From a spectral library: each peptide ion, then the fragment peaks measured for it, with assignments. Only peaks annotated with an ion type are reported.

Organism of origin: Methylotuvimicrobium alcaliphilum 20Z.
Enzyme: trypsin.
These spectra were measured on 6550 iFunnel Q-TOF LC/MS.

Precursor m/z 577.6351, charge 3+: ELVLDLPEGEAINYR
822.407 <0.23> y7;
765.390 <0.10> y6;
695.348 <0.09> y12^2;
683.398 <0.13> b6;
636.347 <0.37> y5;
570.314 <0.11> b5;
565.310 <0.30> y4;
552.304 <0.08> b5-H2O;
524.754 <0.46> y9^2;
515.748 <0.09> y9-H2O^2;
452.229 <0.20> y3;
342.202 <0.10> b3;
324.190 <0.15> b3-H2O;
243.134 <0.09> b2;
215.140 <0.16> a2;
213.158 <0.08> int. LV;
175.117 <0.08> y1;
102.054 <0.23> a1;
86.096 <1.00> imm(L/I);
72.080 <0.46> imm(V);
70.065 <0.61> imm(P)
Reliability: 99%

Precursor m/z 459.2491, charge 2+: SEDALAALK
701.417 <1.00> y7;
586.388 <0.14> y6;
515.354 <0.16> y5;
450.244 <0.07> parent-H2O^2;
402.270 <0.18> y4;
332.107 <0.24> b3;
331.234 <0.14> y3;
217.081 <0.91> b2;
189.086 <0.71> a2;
147.111 <0.16> y1;
86.096 <0.30> imm(L/I)
Reliability: 99%

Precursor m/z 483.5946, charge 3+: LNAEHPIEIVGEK
884.506 <0.11> y8;
674.360 <0.07> y6;
668.349 <0.37> y12^2;
659.838 <0.10> y12-NH3^2;
611.326 <0.18> y11^2;
575.806 <0.06> y10^2;
545.327 <0.03> y5;
511.285 <0.10> y9^2;
477.921 <0.18> parent-NH3^3;
442.756 <0.11> y8^2;
338.145 <0.06> int. AEH;
333.179 <0.07> y3;
228.134 <0.23> b2;
200.139 <0.04> a2;
147.112 <0.03> y1;
129.101 <0.03> y1-H2O;
86.098 <1.00> imm(L/I);
72.081 <0.05> imm(V);
70.065 <0.03> imm(P)
Reliability: 99%